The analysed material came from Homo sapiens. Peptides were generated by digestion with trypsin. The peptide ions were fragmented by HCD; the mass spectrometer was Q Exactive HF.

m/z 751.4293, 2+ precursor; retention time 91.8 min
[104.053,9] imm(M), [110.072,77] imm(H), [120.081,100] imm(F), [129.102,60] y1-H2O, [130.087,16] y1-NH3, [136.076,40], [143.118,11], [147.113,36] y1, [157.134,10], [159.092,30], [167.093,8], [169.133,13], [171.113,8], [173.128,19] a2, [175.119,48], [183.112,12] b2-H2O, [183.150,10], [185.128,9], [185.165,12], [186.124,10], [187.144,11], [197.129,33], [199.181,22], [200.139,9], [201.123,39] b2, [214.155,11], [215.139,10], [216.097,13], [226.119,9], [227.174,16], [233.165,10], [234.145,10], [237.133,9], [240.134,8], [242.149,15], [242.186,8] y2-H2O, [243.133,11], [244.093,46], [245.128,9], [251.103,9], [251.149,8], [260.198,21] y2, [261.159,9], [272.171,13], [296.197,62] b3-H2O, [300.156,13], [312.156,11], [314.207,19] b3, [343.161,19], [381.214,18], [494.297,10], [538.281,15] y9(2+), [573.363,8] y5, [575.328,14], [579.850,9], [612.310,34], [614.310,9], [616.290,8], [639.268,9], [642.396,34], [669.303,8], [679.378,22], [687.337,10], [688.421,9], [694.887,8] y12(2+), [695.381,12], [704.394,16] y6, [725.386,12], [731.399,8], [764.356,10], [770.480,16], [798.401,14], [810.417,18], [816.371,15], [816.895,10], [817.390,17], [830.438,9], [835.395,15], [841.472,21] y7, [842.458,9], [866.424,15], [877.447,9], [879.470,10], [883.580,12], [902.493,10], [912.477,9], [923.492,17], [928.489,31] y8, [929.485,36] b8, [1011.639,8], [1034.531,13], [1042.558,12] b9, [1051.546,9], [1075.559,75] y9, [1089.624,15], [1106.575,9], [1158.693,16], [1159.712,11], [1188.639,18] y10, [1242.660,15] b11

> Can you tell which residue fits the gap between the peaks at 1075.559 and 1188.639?
That is a gap of 113.080, so it matches leucine or isoleucine (L/I) (residue mass 113.084).

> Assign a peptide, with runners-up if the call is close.
LSLIFSHMLAELK (confidence 95%)

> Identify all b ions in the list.
b2, b3, b8, b9 and b11.